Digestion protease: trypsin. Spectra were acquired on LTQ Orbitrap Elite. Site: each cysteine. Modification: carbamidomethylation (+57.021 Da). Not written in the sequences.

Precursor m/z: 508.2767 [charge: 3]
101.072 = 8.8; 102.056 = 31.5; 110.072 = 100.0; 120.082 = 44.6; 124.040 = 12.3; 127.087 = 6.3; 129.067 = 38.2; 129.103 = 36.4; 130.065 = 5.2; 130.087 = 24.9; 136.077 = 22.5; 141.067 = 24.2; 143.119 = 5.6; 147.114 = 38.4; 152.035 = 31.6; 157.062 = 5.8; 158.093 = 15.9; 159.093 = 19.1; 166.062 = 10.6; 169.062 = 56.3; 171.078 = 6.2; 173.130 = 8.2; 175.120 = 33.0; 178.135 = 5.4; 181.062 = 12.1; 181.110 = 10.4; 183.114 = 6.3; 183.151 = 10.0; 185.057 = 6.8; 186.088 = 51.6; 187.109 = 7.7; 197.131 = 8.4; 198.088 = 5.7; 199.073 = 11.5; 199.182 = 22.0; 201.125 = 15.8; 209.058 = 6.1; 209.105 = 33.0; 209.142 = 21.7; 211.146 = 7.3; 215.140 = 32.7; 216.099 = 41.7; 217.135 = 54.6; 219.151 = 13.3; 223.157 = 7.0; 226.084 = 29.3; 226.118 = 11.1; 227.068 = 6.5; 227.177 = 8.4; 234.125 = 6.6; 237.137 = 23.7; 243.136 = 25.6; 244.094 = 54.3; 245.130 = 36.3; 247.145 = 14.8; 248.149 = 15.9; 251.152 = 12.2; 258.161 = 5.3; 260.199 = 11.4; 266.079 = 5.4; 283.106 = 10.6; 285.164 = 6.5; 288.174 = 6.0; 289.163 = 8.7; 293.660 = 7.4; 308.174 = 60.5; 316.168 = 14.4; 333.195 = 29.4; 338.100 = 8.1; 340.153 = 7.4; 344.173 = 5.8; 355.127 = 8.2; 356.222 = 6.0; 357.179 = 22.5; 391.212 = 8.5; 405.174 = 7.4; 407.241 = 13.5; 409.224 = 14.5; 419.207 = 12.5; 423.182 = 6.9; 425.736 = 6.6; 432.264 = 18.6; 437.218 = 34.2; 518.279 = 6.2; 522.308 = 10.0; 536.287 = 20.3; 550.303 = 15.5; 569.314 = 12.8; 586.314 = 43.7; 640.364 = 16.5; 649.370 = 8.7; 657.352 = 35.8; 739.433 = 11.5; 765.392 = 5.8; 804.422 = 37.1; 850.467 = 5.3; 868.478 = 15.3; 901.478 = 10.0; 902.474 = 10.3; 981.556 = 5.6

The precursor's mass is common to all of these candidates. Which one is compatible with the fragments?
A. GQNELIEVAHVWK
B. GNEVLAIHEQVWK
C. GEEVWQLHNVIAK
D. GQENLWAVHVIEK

A; GQNELIEVAHVWK. Looking at matched b and y ions, we get 10 for A, 3 for B, 1 for C and 3 for D.

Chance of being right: 99%
Fragment matches: {"immonium Q": 101.07, "immonium E": 102.06, "immonium H": 110.07, "y1-H2O": 129.10, "y1-NH3": 130.09, "y1": 147.11, "a2": 158.09, "immonium W": 159.09, "b2-NH3": 169.06, "b2": 186.09, "b3-NH3": 283.11, "y4^2": 285.16, "int VAH": 308.17, "y2-NH3": 316.17, "y2": 333.20, "int ELI": 356.22, "int NEL": 357.18, "int VAHV": 407.24, "y7-H2O^2": 425.74, "y3": 432.26, "int EVAH": 437.22, "y4": 569.31, "y5": 640.36, "y6": 739.43, "y7-H2O": 850.47, "y7": 868.48, "y8": 981.56}